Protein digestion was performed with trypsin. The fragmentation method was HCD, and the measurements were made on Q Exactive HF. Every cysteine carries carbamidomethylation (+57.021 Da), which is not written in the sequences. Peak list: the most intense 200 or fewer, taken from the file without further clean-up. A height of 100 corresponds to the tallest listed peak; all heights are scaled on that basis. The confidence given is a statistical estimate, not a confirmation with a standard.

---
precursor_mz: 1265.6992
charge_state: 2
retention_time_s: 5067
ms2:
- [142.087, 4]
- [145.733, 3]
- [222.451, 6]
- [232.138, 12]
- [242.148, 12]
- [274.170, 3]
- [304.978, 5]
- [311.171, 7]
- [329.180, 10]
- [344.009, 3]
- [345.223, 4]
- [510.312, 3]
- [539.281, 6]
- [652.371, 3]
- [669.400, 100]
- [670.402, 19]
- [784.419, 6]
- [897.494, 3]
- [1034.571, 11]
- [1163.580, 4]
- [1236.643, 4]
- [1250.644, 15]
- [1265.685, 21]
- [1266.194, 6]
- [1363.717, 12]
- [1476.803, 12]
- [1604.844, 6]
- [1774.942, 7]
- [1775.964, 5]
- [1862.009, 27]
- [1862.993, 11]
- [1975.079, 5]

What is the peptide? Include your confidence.
* IQSLNLSGLQLLSEHLDPNLLGR - 99%

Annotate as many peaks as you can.
mz,ion
232.14,y2
242.15,b2
311.17,b3-18
329.18,b3
345.22,y3
539.28,b5-17
652.37,b6-17
669.40,b6
670.40,b6 isotope
784.42,y7
897.49,y8
1034.57,y9
1250.64,y11
1265.69,precursor^2
1266.19,precursor^2 isotope
1363.72,y12
1476.80,y13
1604.84,y14
1774.94,y16
1862.01,b17
1975.08,y18